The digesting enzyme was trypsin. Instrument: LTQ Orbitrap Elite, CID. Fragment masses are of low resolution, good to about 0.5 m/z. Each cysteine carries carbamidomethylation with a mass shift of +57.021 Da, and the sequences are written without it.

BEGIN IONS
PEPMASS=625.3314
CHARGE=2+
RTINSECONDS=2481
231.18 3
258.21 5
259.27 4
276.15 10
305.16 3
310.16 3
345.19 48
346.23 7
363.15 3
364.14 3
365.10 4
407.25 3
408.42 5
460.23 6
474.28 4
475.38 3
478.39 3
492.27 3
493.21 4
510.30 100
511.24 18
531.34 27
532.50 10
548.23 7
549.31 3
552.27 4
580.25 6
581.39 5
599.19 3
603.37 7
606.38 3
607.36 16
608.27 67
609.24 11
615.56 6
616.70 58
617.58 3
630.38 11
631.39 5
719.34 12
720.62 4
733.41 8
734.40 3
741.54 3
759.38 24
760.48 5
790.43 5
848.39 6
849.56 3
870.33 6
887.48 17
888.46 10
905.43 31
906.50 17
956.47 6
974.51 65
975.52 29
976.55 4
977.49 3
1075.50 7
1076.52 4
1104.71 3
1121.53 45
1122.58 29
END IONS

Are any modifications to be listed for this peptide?
No, none to report.

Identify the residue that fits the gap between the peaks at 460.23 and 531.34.
Gap 71.11: alanine (A), residue mass 71.04.

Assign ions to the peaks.
345.19 is y3 +AVR; 460.23 is y4 +D; 531.34 is y5 +A; 630.38 is y6 +V; 759.38 is y7 +E; 887.48 is y8 +Q; 974.51 is y9 +S; 1121.53 is y10 +F; 276.15 is b2 +KF; 363.15 is b3 +S; 719.34 is b6 +QEV; 790.43 is b7 +A; 905.43 is b8 +D; 1075.50 is b10 +AV; 870.33 is y8-NH3; 956.47 is y9-H2O; 258.21 is b2-H2O; 474.28 is b4-NH3; 616.70 is precursor-H2O 2+; 532.50 is y5 isotope; 631.39 is y6 isotope; 760.48 is y7 isotope; 888.46 is y8 isotope; 906.50 is b8 isotope; 975.52 is y9 isotope; 1076.52 is b10 isotope; 1122.58 is y10 isotope

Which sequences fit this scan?
KFSQEVADAVR - very strong, 99%

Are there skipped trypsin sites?
Yes, 1; the enzyme did not cut after K1.

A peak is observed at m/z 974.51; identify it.
At m/z 974.51: y9, corresponding to the last 9 residues (SQEVADAVR), charge 1+.